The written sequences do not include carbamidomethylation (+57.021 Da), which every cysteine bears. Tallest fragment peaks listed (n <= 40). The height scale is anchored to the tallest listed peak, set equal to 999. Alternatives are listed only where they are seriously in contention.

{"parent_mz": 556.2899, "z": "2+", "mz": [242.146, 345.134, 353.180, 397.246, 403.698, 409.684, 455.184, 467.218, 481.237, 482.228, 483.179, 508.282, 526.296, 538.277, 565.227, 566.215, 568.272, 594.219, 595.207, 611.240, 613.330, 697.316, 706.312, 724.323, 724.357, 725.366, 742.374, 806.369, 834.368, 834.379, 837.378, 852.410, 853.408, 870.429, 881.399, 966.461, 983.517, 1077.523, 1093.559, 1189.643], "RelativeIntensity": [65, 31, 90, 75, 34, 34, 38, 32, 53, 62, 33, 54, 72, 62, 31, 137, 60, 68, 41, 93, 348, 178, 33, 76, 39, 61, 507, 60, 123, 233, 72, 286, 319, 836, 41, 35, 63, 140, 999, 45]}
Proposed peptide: QIQESEHIK, probability 99%
Mods: none
Formula: C47H78N14O17
Mass error: -1.5 ppm
Protein: Myosin light chain kinase, smooth muscle (Mylk, Q6PDN3)
Protein positions: 1299-1307
Precursor neutral mass: 1110.565 Da
Order not shown by the fragments: E6-K9
Peak assignments: b2 242.146, b3-NH3 353.180, b4-H2O 481.237, b4-NH3 482.228, internal-ESEH 483.179, y4-H2O 508.282, y4 526.296, b5-H2O 568.272, y5 613.330, b6-H2O 697.316, y6-H2O 724.357, y6 742.374, b7-H2O 834.379, y7-H2O 852.410, y7-NH3 853.408, y7 870.429, y8 983.517

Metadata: The analysed material came from Mus musculus. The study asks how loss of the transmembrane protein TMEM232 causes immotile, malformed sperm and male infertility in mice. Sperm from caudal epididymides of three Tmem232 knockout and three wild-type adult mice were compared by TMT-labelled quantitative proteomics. Sample conditions: material: sperm from caudal epididymis; time: 8 weeks old; multiplexed genotypes: Tmem232 knockout and wild type. Proteolysis: trypsin. The mass spectrometer was timsTOF Pro. Fragments with a clear isotope pattern were recalculated as singly charged ions.